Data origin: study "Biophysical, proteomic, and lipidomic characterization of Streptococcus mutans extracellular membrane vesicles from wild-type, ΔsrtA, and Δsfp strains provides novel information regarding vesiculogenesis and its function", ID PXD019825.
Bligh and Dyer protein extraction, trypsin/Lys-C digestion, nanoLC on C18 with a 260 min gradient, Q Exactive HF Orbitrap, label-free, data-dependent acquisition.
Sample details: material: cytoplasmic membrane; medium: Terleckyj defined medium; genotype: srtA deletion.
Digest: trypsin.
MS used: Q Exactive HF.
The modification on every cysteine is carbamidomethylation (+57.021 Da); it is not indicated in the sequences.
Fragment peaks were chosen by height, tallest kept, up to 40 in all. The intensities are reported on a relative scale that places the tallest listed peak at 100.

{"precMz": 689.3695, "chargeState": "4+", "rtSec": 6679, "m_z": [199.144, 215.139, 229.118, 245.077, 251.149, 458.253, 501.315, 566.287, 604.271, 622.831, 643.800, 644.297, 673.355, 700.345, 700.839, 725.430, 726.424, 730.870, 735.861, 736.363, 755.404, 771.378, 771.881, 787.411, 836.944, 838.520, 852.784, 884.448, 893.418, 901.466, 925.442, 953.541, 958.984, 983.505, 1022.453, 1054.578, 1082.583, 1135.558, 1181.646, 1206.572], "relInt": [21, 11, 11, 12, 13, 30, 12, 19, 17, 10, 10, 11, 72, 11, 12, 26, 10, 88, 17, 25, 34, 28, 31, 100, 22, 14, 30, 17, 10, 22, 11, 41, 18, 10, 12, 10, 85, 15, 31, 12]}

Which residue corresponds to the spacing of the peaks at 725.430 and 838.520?
Spacing 113.090 -> leucine or isoleucine (L/I), residue mass 113.084.

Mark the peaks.
199.144 b2 | 215.139 TL internal | 229.118 LD internal | 245.077 DE internal | 458.253 y7^2 | 501.315 y4 | 566.287 y9^2 | 622.831 y10^2 | 673.355 y11^2 | 725.430 b6 | 730.870 y12^2 | 787.411 y13^2 | 836.944 y14^2 | 838.520 b7 | 852.784 y21^3 | 901.466 y15^2 | 953.541 b8 | 958.984 y16^2 | 1082.583 b9 | 1135.558 y19-NH3^2 | 1181.646 b10

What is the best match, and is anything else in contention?
VVLREQLDEVLDTLTDREENVLR
Confidence: very strong
Alternatives: none in contention

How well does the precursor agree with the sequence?
We calculate m/z 689.3713, so the error is -2.6 ppm.